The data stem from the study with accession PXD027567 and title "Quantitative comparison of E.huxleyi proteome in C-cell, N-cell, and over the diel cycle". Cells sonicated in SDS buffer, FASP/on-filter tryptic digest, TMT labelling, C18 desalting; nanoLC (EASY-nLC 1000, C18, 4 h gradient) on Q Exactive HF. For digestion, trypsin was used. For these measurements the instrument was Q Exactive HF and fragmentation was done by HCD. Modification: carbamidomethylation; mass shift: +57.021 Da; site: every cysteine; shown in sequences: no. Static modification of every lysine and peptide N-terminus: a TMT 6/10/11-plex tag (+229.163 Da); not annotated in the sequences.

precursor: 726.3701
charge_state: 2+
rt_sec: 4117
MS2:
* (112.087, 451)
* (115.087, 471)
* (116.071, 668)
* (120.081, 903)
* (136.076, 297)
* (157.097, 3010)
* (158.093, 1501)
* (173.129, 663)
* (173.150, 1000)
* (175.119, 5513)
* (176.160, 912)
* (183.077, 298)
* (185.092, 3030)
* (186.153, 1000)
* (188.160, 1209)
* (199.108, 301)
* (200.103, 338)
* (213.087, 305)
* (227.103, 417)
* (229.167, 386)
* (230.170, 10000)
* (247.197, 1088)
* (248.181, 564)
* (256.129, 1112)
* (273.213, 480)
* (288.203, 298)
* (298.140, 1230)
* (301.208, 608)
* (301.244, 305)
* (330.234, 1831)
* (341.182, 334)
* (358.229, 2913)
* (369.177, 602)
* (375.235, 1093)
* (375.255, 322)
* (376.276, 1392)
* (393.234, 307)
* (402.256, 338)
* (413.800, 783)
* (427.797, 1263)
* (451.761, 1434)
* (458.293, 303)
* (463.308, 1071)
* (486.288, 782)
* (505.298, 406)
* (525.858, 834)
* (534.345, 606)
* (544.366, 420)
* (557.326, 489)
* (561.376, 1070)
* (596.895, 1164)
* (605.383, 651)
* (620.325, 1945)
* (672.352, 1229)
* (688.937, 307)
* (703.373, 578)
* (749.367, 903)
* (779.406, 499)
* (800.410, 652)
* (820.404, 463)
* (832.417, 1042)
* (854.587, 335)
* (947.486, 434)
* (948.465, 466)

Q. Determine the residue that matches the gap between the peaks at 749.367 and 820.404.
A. The step is 71.037; alanine (A) has residue mass 71.037 and matches it.

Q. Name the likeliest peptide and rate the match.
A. QFDEAQESLR [99%]

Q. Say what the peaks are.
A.
m/z 112.087: immonium R-NH3
m/z 120.081: immonium F
m/z 158.093: y1-NH3
m/z 175.119: y1
m/z 230.170: intact tag
m/z 288.203: y2
m/z 330.234: a1
m/z 358.229: b1
m/z 375.235: y3
m/z 505.298: b2
m/z 620.325: b3
m/z 703.373: y6
m/z 749.367: b4
m/z 820.404: b5
m/z 832.417: y7
m/z 948.465: b6

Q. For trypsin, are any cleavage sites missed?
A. Zero.

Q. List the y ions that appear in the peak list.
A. y1, y2, y3, y6 and y7.